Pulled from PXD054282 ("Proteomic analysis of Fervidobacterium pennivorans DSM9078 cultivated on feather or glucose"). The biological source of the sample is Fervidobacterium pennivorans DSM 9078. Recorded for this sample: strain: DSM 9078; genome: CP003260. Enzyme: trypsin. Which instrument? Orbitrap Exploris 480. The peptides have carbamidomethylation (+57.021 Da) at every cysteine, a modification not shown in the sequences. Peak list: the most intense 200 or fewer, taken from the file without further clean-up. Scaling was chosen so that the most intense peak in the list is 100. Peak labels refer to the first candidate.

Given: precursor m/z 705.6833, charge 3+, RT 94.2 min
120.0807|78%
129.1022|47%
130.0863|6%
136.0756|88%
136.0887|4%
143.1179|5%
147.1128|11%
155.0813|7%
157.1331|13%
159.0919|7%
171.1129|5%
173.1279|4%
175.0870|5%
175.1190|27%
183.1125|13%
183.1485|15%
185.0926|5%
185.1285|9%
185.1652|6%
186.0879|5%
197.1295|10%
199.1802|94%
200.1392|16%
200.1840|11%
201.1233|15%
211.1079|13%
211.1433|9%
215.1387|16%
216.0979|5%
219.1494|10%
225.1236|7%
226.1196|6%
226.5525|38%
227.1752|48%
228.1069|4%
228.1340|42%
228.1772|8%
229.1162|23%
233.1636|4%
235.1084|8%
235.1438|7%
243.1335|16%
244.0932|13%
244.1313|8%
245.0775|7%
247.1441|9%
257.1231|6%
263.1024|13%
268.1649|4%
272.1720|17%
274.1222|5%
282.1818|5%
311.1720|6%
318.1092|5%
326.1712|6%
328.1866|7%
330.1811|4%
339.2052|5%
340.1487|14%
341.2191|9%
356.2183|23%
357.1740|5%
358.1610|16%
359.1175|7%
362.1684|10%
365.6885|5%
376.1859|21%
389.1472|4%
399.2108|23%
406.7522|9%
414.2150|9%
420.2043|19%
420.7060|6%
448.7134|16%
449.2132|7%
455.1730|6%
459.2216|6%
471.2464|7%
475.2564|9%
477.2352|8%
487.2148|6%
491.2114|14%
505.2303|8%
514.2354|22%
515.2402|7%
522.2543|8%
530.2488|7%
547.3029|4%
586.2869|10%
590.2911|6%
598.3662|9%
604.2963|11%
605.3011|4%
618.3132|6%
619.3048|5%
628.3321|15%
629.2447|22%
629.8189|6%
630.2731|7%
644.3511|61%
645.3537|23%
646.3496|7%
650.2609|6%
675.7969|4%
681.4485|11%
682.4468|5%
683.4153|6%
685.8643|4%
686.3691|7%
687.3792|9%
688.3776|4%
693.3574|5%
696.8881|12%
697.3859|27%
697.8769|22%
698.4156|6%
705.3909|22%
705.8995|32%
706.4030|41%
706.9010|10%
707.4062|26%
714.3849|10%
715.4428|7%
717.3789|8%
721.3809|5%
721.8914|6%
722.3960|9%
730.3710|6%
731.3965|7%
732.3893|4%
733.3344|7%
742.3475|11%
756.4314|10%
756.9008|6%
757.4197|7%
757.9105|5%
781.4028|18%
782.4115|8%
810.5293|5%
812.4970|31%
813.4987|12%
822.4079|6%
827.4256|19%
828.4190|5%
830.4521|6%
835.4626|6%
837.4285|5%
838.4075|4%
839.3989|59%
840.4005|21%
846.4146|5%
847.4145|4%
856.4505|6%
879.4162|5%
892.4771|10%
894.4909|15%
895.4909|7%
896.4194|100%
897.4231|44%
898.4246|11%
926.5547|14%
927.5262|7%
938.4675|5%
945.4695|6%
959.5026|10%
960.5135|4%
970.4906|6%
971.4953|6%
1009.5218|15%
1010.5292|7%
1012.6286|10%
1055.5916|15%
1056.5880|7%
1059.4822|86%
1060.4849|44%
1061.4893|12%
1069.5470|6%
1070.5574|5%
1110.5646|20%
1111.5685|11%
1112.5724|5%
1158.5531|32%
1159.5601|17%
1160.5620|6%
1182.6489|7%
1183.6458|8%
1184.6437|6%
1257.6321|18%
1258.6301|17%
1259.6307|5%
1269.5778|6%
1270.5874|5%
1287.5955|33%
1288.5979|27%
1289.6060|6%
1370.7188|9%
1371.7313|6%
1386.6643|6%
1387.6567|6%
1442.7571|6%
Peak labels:
y1 +R	175.1190
y2 +P	272.1720
y4 +FQ	547.3029
y5 +P	644.3511
y6 +H	781.4028
y7 +L	894.4909
y8 +N(+0.98)	1009.5218
y9 +T	1110.5646
y10 +F	1257.6321
y11 +L	1370.7188
y11(2+)	685.8643
y12(2+) +A	721.3809
y13(2+) +A	756.9008
b2 +IN	228.1340
b3 +E	357.1740
b2-17	211.1079
b3-17	340.1487
b4-17	455.1730
a2	200.1392
imm F	120.0807
y5 M+1	645.3537
y11(2+) M+1	686.3691
y6 M+1	782.4115
y7 M+1	895.4909
y8 M+1	1010.5292
y9 M+1	1111.5685
y9 M+2	1112.5724
y10 M+1	1258.6301
y10 M+2	1259.6307
y11 M+1	1371.7313
Top hit: INEDMAALFTN(+0.98)LHPFQPR [0.99]
Modifications: deamidation on N11
Theoretical neutral mass: 2114.0255 Da
Error: +1.2 ppm
Matched intensity: 18%
Backbone bonds with an ion: 14 of 17
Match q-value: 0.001
Protein: Probable glycine dehydrogenase (decarboxylating) subunit 2 (gcvPB, H9UCE6)
Location: 80-97
Organism: Fervidobacterium pennivorans
Precursor neutral mass: 2114.028 Da